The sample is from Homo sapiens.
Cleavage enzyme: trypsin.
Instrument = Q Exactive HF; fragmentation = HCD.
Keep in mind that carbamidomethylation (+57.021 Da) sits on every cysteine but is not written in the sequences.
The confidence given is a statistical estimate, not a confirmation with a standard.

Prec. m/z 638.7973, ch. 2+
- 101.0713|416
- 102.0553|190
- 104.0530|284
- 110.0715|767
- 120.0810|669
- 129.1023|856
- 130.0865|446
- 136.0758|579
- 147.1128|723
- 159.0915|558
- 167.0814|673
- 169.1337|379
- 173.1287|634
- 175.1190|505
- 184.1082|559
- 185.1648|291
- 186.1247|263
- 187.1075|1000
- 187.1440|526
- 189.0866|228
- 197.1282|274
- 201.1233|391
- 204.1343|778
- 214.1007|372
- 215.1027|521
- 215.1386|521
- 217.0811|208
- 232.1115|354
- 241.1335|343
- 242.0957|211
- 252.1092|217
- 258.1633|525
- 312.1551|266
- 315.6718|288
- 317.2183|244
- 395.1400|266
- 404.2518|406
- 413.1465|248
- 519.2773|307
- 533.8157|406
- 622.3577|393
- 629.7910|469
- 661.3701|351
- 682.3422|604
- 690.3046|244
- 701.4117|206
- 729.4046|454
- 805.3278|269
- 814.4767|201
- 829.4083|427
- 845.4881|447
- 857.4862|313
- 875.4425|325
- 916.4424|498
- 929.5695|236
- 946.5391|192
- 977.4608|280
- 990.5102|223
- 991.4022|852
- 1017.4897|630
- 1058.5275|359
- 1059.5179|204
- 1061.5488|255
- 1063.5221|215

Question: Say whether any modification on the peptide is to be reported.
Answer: No modifications to list.

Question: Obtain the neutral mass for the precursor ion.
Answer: Result 1275.580 Da; calc: (m/z − 1.00728) × 2.

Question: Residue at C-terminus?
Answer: Lysine, i.e. K.

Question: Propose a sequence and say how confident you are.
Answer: {"QMTSFYDSLGK": "high, 99%"}

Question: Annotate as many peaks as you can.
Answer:
| m/z | ion |
|---|---|
| 101.0713 | a1 |
| 104.0530 | imm M |
| 120.0810 | imm F |
| 129.1023 | y1-H2O |
| 130.0865 | y1-NH3 |
| 136.0758 | imm Y |
| 147.1128 | y1 |
| 186.1247 | y2-H2O |
| 187.1075 | y2-NH3 |
| 204.1343 | y2 |
| 232.1115 | a2 |
| 242.0957 | b2-H2O |
| 317.2183 | y3 |
| 404.2518 | y4 |
| 519.2773 | y5 |
| 629.7910 | prec-H2O²⁺ |
| 682.3422 | y6 |
| 829.4083 | y7 |
| 916.4424 | y8 |
| 1017.4897 | y9 |

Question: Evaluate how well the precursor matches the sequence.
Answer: Theoretical m/z 638.7975; mass error -0.4 ppm.

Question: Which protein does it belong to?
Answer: Nesprin-1 (SYNE1, Q8NF91), residues 823 to 833.